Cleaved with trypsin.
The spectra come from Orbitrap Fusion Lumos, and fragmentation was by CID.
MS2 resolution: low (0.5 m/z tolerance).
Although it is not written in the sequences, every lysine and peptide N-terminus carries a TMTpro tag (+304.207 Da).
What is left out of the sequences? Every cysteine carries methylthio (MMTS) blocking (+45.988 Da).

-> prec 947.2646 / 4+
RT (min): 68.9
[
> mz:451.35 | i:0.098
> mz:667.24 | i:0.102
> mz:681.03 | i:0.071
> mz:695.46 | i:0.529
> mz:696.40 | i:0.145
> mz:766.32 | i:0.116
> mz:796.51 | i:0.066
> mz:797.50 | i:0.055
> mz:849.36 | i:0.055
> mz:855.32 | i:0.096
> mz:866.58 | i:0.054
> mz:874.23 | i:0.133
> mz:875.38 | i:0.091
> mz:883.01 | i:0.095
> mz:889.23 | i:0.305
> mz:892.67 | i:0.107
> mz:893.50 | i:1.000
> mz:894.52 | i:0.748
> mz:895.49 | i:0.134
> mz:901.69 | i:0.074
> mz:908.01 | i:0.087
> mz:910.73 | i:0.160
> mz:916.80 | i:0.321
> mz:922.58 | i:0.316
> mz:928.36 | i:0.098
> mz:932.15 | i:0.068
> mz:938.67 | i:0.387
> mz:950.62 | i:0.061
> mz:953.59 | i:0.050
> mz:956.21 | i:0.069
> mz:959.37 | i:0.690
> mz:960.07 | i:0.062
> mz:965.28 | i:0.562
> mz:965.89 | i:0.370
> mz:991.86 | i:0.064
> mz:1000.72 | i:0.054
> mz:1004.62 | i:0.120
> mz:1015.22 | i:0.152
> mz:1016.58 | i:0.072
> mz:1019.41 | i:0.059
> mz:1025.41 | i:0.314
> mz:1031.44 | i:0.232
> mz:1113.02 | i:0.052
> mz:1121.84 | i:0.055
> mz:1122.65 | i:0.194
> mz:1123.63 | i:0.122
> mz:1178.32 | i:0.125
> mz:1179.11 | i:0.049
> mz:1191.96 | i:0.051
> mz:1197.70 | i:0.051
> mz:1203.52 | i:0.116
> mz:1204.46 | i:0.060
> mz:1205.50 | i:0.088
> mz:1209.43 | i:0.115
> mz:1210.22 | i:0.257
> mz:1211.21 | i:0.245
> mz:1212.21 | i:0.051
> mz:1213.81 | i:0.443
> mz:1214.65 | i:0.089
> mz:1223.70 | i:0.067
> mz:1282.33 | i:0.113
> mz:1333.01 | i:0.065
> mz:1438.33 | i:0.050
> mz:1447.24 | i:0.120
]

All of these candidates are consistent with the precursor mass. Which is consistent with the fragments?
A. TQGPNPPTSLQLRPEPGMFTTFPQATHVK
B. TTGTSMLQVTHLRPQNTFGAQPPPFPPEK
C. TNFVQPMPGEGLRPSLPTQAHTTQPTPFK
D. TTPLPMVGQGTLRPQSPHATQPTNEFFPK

C, which is TNFVQPMPGEGLRPSLPTQAHTTQPTPFK.

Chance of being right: 99%
Explained peaks: 893.50 -> y5 | 965.28 -> b24+++ or y24+++ | 695.46 -> y3 | 1213.81 -> b20++ | 922.58 -> b23+++ | 889.23 -> y22+++ or b22+++ | 1031.44 -> b26+++ | 1122.65 -> y7 or b7 | 1015.22 -> b16++ | 696.40 -> y3 isotope | 1178.32 -> b19++ | 1447.24 -> b24++ or y24++ | 1004.62 -> y6-NH3 | 766.32 -> b4 | 1282.33 -> b21++ | 667.24 -> b3 | 451.35 -> y1 | 855.32 -> b21+++ | 681.03 -> y9++ | 1223.70 -> y8 | 796.51 -> y4